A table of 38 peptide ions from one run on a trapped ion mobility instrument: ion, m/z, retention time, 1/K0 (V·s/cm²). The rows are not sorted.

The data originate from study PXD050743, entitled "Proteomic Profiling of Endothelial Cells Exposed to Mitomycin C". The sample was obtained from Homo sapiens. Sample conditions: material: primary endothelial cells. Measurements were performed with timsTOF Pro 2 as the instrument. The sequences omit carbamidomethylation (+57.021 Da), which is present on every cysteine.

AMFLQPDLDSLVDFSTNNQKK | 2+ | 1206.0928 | 57.4 min | 1.386
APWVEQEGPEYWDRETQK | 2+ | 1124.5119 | 32.2 min | 1.237
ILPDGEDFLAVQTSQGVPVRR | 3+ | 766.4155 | 43.2 min | 1.010
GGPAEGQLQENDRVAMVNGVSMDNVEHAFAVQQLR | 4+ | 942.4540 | 49.6 min | 1.138
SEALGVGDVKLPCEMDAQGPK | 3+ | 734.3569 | 37.6 min | 0.918
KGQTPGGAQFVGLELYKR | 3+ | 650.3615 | 31.4 min | 0.977
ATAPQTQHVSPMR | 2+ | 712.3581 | 9.6 min | 0.980
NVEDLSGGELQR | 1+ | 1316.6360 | 18.5 min | 1.540
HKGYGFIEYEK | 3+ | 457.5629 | 17.0 min | 0.794
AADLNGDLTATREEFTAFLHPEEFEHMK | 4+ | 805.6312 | 56.5 min | 1.019
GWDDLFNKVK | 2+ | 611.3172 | 40.4 min | 0.971
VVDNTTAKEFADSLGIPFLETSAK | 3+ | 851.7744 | 58.4 min | 1.125
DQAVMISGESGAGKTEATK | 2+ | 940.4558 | 13.4 min | 1.201
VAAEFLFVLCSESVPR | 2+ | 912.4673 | 59.7 min | 1.199
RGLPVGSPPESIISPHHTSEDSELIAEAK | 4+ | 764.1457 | 34.2 min | 1.006
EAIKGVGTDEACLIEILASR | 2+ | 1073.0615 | 54.7 min | 1.236
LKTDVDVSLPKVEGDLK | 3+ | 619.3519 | 34.1 min | 0.961
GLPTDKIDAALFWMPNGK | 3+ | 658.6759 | 55.5 min | 0.858
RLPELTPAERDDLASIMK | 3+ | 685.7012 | 41.1 min | 0.928
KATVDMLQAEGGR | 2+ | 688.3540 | 16.0 min | 0.987
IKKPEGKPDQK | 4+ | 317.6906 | 5.3 min | 0.692
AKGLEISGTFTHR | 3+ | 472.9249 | 18.6 min | 0.811
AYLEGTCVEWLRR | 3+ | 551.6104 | 35.2 min | 0.834
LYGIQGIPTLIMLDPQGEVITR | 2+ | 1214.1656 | 62.1 min | 1.343
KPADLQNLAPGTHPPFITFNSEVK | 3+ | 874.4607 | 44.7 min | 1.022
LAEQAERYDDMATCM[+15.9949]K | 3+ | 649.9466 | 15.2 min | 0.913
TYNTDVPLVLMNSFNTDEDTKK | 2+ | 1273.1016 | 52.9 min | 1.471
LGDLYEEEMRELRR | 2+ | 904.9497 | 30.5 min | 1.151
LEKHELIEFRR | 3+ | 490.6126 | 15.4 min | 0.799
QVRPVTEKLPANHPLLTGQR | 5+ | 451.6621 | 19.6 min | 0.843
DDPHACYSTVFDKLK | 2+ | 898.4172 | 30.4 min | 1.158
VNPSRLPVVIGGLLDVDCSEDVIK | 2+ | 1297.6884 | 58.8 min | 1.330
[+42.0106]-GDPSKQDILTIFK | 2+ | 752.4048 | 51.0 min | 1.060
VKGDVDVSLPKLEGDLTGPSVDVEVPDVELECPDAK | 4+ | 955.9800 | 54.2 min | 1.095
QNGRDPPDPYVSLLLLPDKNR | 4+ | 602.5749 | 47.4 min | 0.922
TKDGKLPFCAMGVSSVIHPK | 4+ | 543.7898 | 34.5 min | 0.889
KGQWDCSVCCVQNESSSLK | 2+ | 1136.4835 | 22.2 min | 1.226
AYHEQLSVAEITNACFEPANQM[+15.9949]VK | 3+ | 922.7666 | 39.9 min | 1.018